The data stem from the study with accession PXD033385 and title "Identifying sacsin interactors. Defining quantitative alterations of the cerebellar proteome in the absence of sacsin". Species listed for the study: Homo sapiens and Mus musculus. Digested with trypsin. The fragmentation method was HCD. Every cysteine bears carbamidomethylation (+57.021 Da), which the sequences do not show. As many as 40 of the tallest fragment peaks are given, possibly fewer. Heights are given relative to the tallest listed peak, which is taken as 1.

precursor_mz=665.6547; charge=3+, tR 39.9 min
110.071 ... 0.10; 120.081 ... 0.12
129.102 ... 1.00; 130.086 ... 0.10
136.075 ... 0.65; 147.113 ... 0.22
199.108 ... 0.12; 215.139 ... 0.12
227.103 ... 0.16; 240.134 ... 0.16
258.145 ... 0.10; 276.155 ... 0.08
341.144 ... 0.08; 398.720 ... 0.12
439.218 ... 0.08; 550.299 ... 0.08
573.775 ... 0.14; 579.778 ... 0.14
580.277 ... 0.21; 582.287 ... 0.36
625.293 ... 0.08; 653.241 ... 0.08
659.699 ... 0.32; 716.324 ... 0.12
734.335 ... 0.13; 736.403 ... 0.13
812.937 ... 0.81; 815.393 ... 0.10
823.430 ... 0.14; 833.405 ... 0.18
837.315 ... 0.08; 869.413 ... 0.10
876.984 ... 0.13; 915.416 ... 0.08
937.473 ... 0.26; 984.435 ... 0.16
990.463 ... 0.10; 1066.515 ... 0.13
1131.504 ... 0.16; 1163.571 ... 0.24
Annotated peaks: 625.293 (y5), 984.435 (y9), 1131.504 (y10 +F), 869.413 (y16++), 258.145 (b2 +EK), 240.134 (b2-H2O), 110.071 (immonium H), 120.081 (immonium F)
Best hit: EKADAVHLFSGSQFESSR, probability 60%
Observed mass: 1993.942 Da